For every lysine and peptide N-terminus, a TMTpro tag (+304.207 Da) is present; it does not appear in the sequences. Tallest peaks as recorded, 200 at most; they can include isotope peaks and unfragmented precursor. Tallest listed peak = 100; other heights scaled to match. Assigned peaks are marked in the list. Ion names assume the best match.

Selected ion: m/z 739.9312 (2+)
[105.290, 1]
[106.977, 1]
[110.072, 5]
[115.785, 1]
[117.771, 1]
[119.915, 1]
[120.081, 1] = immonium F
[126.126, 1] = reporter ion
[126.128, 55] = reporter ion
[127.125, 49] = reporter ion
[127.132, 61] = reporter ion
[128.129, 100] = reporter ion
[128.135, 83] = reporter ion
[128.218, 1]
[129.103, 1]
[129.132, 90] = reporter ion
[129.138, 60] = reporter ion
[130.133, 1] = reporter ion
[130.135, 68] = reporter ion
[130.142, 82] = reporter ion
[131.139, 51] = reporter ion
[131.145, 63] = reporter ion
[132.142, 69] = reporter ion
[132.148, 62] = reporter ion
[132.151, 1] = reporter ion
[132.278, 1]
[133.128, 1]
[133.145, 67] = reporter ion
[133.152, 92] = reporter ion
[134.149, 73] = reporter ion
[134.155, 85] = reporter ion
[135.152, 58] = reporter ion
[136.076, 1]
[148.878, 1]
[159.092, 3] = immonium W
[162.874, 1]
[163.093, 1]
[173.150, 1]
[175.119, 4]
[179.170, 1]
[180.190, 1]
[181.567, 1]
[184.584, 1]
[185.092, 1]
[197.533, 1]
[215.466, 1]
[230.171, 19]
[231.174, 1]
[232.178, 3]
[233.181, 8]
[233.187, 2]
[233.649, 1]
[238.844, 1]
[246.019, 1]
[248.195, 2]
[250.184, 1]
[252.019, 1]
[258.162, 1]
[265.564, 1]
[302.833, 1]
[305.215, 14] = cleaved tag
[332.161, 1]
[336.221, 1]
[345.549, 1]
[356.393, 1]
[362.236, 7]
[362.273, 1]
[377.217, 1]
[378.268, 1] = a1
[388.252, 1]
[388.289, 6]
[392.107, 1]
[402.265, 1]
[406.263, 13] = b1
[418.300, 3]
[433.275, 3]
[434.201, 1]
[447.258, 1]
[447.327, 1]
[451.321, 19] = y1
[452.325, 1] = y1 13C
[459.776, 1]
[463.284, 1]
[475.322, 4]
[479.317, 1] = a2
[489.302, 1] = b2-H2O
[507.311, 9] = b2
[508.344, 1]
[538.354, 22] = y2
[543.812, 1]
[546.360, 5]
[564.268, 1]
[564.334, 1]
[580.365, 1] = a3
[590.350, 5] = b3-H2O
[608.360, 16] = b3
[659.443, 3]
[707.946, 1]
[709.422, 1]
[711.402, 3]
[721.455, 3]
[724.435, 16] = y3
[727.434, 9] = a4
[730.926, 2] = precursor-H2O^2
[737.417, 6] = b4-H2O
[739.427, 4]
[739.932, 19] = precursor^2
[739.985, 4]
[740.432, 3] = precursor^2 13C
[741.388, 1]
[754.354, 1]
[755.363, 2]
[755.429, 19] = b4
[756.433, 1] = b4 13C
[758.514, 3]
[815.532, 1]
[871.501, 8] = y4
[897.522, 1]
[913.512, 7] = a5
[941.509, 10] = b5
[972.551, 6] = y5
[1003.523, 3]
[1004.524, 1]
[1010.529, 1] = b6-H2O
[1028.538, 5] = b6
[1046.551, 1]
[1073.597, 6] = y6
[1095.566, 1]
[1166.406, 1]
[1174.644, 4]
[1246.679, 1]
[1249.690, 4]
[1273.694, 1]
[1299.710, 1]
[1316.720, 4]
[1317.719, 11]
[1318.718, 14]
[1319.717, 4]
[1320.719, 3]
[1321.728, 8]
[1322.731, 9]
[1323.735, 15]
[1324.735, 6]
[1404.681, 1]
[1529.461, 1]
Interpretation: TTTFWSK (prob. 0.99)
Modifications: only the fixed ones | Calculated monoisotopic mass: 1477.8426 Da | Mass error: +3.5 ppm | Bond coverage: 6 of 6 | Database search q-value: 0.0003 | Protein's organism: Mus musculus | Stretches of unproven order: none
Probable co-eluting peptide: QLIVGVNK/2 at m/z 739.98, with 546.360 is b2, 659.443 is b3, 721.455 is y4, 758.514 is b4, 815.532 is b5

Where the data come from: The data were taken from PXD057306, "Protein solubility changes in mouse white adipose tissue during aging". Sample species: Mus musculus. The study examines how protein solubility (the insoluble proteome) changes in mouse white adipose tissue with aging. Soluble and insoluble tissue fractions were labeled with 18-plex TMT, pooled into one mix, and analyzed as a series of basic pH reverse phase fractions. Sample conditions: run type: fraction series; material: white adipose tissue; fraction: basic pH reverse phase fraction 40. Digest: trypsin. Data were collected with HCD fragmentation on Q Exactive HF.